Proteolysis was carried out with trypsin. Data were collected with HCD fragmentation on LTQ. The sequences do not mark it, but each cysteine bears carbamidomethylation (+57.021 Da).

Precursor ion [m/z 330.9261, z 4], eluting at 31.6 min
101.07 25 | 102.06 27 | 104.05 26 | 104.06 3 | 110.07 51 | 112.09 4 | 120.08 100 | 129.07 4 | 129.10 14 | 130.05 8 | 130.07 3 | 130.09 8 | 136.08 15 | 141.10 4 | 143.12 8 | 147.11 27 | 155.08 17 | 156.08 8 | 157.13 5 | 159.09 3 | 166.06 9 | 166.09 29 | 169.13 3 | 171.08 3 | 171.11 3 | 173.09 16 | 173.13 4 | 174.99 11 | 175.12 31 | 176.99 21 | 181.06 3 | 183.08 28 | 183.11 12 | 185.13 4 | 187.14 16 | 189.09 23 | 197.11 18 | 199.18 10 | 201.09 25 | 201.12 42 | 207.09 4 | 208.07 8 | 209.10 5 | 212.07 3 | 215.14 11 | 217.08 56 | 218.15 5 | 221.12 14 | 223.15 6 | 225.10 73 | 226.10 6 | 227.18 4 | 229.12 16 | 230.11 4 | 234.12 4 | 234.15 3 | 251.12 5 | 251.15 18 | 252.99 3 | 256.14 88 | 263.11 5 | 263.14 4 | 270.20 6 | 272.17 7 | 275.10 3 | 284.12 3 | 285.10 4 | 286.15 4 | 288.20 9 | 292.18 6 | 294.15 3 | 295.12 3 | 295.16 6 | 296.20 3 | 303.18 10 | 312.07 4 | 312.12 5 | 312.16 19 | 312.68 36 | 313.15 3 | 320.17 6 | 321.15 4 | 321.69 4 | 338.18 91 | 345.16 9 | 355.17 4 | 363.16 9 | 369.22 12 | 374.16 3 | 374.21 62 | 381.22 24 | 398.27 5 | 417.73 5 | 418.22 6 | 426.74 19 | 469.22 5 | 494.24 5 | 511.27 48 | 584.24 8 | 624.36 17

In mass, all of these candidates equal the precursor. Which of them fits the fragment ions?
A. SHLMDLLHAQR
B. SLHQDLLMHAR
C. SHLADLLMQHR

Pick A, SHLMDLLHAQR. b and y ion matches: 13 for A, 3 for B and 3 for C.

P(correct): 0.99
Assignments: imm. Q = 101.07, imm. M = 104.05, imm. H = 110.07, imm. R-NH3 = 112.09, y1 = 175.12, internal LL-CO = 199.18, internal DL-CO = 201.12, b2-H2O = 207.09, internal HA = 209.10, internal HL-CO = 223.15, b2 = 225.10, internal LL = 227.18, internal DL = 229.12, internal HL = 251.15, y4^2+ = 256.14, y2-NH3 = 286.15, y2 = 303.18, y5^2+ = 312.68, b3-H2O = 320.17, b3 = 338.18, y6^2+ = 369.22, y3 = 374.21, y7-H2O^2+ = 417.73, y7-NH3^2+ = 418.22, y7^2+ = 426.74, b4 = 469.22, y4-NH3 = 494.24, y4 = 511.27, b5 = 584.24, y5 = 624.36